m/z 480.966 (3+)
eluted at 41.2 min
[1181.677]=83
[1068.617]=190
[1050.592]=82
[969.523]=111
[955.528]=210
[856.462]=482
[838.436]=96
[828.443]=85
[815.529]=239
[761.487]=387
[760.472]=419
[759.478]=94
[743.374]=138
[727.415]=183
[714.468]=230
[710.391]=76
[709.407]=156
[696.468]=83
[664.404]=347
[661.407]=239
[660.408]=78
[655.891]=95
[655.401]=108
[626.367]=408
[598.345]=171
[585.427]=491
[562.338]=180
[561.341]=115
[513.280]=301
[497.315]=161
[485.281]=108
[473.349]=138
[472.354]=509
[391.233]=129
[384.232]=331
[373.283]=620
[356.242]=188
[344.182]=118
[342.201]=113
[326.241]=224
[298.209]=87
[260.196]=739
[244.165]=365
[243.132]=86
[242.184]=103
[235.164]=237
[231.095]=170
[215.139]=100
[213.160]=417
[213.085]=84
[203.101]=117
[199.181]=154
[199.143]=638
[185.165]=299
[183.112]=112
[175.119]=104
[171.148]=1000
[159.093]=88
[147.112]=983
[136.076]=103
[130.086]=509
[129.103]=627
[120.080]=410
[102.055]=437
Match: LNRIETELVLLK [99%]
Molecular formula: C65H117N17O19; Theoretical neutral mass: 1439.8712 Da; Explained intensity: 59%; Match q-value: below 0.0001; Residues the ladder does not order: N2-R3
Annotation:
102.055 → imm(E)
129.103 → y(1)-H2O
130.086 → y(1)-NH3
147.112 → y(1)
185.165 → internal LV-CO
213.160 → internal LV
260.196 → y(2)
344.182 → internal IET
356.242 → a(3)
373.283 → y(3)
384.232 → b(3)
472.354 → y(4)
485.281 → b(8)++
497.315 → b(4)
513.280 → internal NRIE
585.427 → y(5)
626.367 → b(5)
655.401 → y(11)-H2O++
655.891 → y(11)-NH3++
664.404 → y(11)++
696.468 → y(6)-H2O
709.407 → b(6)-H2O
710.391 → b(6)-NH3
714.468 → y(6)
727.415 → b(6)
815.529 → y(7)
838.436 → b(7)-H2O
856.462 → b(7)
969.523 → b(8)
1050.592 → b(9)-H2O
1068.617 → b(9)
1181.677 → b(10)

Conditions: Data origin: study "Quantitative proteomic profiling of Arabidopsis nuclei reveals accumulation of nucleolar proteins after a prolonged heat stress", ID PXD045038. The sample was taken from Arabidopsis thaliana. The sample: strain: Col-0; material: seedling nuclei; time: 15-day-old seedlings; medium: MS medium with 1% sucrose; extract: nuclear protein extract. Digestion: trypsin. Source instrument: Q Exactive Plus.